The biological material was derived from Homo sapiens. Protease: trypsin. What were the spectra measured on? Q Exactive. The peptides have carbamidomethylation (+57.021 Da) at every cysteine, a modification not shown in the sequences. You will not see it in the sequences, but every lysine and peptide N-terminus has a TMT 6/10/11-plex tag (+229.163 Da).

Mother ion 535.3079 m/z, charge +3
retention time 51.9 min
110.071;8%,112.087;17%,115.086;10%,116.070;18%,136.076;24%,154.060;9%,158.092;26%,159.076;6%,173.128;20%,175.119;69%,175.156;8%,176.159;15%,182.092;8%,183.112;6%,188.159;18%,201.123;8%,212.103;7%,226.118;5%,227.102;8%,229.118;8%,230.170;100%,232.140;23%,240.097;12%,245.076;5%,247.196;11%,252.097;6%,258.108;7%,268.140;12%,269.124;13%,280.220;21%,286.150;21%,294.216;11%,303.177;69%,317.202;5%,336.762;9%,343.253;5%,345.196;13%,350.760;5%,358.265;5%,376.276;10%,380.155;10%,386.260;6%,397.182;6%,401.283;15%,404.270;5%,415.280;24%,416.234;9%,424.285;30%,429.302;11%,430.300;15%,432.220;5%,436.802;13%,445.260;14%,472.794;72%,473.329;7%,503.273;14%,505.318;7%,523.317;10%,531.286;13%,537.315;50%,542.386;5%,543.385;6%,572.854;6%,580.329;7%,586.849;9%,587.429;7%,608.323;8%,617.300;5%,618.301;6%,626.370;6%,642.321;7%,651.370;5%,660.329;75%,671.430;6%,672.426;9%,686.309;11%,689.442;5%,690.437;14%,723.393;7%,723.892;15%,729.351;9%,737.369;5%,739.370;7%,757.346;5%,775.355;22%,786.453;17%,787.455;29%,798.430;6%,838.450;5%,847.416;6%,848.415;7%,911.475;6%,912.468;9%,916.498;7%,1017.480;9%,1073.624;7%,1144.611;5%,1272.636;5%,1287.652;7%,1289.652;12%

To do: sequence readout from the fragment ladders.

Precursor: m/z 535.3079; charge: 3+; neutral mass: 1602.902 Da.

y ladder, read from the C-terminal end, beginning with water plus a proton (19.018):
y1 175.119: +156.101 = R
y2 303.177: +128.058 = Q
y3 432.220: +129.043 = E
y4 531.286: +99.066 = V
y5 660.329: +129.043 = E
y6 775.355: +115.026 = tentatively D
y8 1017.480: +242.125 = maybe E + L/I; order not shown
Remaining mass between the last y ion and MH+: 586.43 = K(+229.16) with the terminal +229.16

We read the b series from the N-terminus, starting from a proton (1.007):
b1 587.429: +586.422 = K(+229.16) with the terminal +229.16
b ion 1073.624: +486.195 = an unassigned stretch

Putting the steps together: K(242.125 Da)(115.026 Da)EVEQR. This is not a full sequence.

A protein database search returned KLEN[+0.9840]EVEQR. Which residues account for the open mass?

242.125 Da is LE, whose residues add up to 242.127.
115.026 Da is N[+0.9840], whose residues add up to 115.027.
Whole peptide: calculated 1602.898 Da, measured 1602.902.

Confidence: near certain, 99%
Peak labels: 112.087 is imm R-17, 158.092 is y_1-17, 175.119 is y_1, 230.170 is cleaved tag, 286.150 is y_2-17, 294.216 is b_1^2, 303.177 is y_2, 350.760 is b_2^2, 415.280 is b_3^2, 432.220 is y_3, 472.794 is b_4^2, 531.286 is y_4, 537.315 is b_5^2, 586.849 is b_6^2, 587.429 is b_1, 642.321 is y_5-18, 651.370 is b_7^2, 660.329 is y_5, 757.346 is y_6-18, 775.355 is y_6, 1017.480 is y_8, 1073.624 is b_5